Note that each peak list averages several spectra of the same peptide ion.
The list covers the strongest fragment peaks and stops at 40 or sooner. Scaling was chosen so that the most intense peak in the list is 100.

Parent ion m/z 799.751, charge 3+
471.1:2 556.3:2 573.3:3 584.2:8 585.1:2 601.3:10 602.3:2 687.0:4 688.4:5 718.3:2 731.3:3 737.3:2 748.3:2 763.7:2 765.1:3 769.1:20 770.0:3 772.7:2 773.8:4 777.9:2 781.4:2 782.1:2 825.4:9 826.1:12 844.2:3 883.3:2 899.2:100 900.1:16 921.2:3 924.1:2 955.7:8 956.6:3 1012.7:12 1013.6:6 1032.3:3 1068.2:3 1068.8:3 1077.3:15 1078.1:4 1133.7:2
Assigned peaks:
584.2: b5-NH3
585.1: b5-NH3 M+1
601.3: b5
602.3: b5 M+1
731.3: b6-NH3
769.1: y13++
825.4: y14++
899.2: y15++
955.7: y16++
1012.7: y17++
1077.3: y18++
Ranked matches:
1) MLENIFLPLFQATINPQDHR - very likely
Modifications: none
Molecular formula: C109H169N29O30S
Theoretical neutral mass: 2396.2311 Da
Share of listed intensity explained: 65%
Protein: AMP deaminase 3 (Ampd3, O09178)
Protein positions: 490-509

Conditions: Material from Rattus norvegicus was analysed. MS2 fragmentation method: CID. The fragment scans are low resolution (about ±0.5 m/z).